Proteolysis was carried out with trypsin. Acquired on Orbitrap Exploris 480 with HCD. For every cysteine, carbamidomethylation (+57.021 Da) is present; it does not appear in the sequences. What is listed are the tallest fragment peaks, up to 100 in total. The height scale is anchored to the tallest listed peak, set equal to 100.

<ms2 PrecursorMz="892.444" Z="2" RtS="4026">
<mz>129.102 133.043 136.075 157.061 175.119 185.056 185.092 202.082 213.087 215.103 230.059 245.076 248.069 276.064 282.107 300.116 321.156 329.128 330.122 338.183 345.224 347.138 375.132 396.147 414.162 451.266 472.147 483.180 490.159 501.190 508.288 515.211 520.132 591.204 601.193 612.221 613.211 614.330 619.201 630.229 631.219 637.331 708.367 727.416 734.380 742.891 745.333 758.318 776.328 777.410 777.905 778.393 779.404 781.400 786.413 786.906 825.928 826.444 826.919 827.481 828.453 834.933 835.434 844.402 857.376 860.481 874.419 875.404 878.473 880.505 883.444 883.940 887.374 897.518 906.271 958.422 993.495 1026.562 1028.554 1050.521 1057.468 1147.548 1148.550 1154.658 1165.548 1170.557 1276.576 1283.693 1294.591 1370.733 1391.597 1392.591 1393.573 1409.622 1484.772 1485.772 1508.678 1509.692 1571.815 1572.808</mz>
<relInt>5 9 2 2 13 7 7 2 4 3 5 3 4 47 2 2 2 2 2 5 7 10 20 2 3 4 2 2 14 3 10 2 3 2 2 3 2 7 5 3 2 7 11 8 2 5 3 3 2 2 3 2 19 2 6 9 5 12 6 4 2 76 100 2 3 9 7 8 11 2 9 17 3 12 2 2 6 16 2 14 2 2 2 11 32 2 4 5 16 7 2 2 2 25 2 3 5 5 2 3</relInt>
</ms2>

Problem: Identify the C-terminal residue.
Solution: R, arginine.

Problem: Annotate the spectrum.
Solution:
175.119 y1
338.183 y2
451.266 y3
614.330 y4
727.416 y5
897.518 y7
1026.562 y8
1154.658 y9
1283.693 y10
1370.733 y11
1484.772 y12
742.891 y12^2
1571.815 y13
786.413 y13^2
834.933 y14^2
213.087 b2
300.116 b3
414.162 b4
501.190 b5
630.229 b6
887.374 b8
958.422 b9
1057.468 b10
1170.557 b11
321.156 y2-NH3
734.380 y12-NH3^2
777.410 y13-H2O^2
825.928 y14-H2O^2
282.107 b3-H2O
396.147 b4-H2O
483.180 b5-H2O
612.221 b6-H2O
613.211 b6-NH3
185.092 a2
883.444 parent-H2O^2
883.940 parent-NH3^2
515.211 internal PSNSE
136.075 imm(Y)
835.434 y14^2 M+1
1485.772 y12 M+1
1572.808 y13 M+1

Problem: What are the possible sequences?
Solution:
- DPSNSEKEAVLYIYR [99%]

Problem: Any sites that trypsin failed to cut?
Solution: Uncut after K7; total 1.

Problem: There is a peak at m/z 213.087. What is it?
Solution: For m/z 213.087, the assignment is b2: the first 2 residues (DP), charge 1+.